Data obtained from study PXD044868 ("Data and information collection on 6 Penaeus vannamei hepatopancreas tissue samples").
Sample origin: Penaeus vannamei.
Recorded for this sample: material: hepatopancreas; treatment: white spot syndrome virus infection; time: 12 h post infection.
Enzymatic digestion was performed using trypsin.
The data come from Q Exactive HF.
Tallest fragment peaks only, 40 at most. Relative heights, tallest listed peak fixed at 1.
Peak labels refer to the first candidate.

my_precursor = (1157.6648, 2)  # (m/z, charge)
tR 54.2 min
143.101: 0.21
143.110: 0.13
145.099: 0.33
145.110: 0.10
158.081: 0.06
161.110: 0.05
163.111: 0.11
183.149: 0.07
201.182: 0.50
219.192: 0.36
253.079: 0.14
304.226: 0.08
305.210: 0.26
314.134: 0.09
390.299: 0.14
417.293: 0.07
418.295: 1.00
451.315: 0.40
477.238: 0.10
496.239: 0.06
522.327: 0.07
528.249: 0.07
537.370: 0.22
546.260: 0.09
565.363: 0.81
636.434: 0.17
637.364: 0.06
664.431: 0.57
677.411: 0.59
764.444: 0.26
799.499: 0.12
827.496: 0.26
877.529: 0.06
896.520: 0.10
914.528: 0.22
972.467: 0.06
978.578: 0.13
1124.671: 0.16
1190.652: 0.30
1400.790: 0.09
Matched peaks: y1 (451.315), y3 (677.411), y4 (764.444), y5 (877.529), y6 (978.578), y8 (1190.652), y10 (1400.790), b1 (418.295), b2 (565.363), b3 (664.431), b4 (827.496), b5 (914.528), b7 (1124.671), b5-H2O (896.520), a1 (390.299), a2 (537.370), a3 (636.434), a4 (799.499), int PDT (314.134), tag ion (305.210)
Proposed peptides: {"[+304.2054]-LFVYSPIPDTLSPEK[+304.2054]": "confident, 99%"}
Modified residues: an iTRAQ 8-plex tag on the N-terminus and an iTRAQ 8-plex tag on K15
Molecular formula: C95[13C]14H172N22[15N]2O30
Precursor mass error: +3.0 ppm
Intensity explained: 69%
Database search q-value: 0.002